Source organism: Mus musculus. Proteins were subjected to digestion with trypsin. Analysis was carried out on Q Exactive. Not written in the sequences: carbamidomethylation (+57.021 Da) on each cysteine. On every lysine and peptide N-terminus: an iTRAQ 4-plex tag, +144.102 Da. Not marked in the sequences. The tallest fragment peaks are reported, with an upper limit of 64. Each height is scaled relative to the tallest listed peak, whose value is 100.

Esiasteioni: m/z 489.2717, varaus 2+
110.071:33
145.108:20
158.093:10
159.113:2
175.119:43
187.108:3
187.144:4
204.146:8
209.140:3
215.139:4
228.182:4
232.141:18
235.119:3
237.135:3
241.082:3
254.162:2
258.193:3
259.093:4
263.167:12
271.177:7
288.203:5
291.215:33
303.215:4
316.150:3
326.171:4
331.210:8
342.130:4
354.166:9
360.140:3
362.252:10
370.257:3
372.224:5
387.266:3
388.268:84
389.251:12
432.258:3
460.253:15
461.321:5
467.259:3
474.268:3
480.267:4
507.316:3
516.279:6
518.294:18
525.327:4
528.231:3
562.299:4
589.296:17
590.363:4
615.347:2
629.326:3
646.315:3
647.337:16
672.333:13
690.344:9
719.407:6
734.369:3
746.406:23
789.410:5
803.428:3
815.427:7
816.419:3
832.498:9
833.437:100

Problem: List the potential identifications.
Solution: SVEETLR (0.99)

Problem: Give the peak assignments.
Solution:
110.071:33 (?)
145.108:20 (cleaved tag)
158.093:10 (y(1)-17)
159.113:2 (?)
175.119:43 (y(1))
187.108:3 (?)
187.144:4 (?)
204.146:8 (a(1))
209.140:3 (?)
215.139:4 (?)
228.182:4 (?)
232.141:18 (b(1))
235.119:3 (?)
237.135:3 (?)
241.082:3 (?)
254.162:2 (?)
258.193:3 (?)
259.093:4 (?)
263.167:12 (?)
271.177:7 (y(2)-17)
288.203:5 (y(2))
291.215:33 (?)
303.215:4 (a(2))
316.150:3 (?)
326.171:4 (?)
331.210:8 (b(2))
342.130:4 (int(EET-18))
354.166:9 (?)
360.140:3 (int(EET))
362.252:10 (?)
370.257:3 (?)
372.224:5 (y(3)-17)
387.266:3 (?)
388.268:84 (?)
389.251:12 (y(3))
432.258:3 (a(3))
460.253:15 (b(3))
461.321:5 (?)
467.259:3 (?)
474.268:3 (?)
480.267:4 (parent-18^2+)
507.316:3 (?)
516.279:6 (?)
518.294:18 (y(4))
525.327:4 (?)
528.231:3 (?)
562.299:4 (?)
589.296:17 (b(4))
590.363:4 (?)
615.347:2 (?)
629.326:3 (y(5)-18)
646.315:3 (?)
647.337:16 (y(5))
672.333:13 (b(5)-18)
690.344:9 (b(5))
719.407:6 (?)
734.369:3 (?)
746.406:23 (y(6))
789.410:5 (?)
803.428:3 (b(6))
815.427:7 (?)
816.419:3 (?)
832.498:9 (?)
833.437:100 (?)

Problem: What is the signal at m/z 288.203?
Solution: m/z 288.203 is due to y(2), that is, the last 2 residues (LR), charge 1+.

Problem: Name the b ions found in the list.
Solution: b1, b2, b3, b4, b5 and b6.

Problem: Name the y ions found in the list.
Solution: y1, y2, y3, y4, y5 and y6.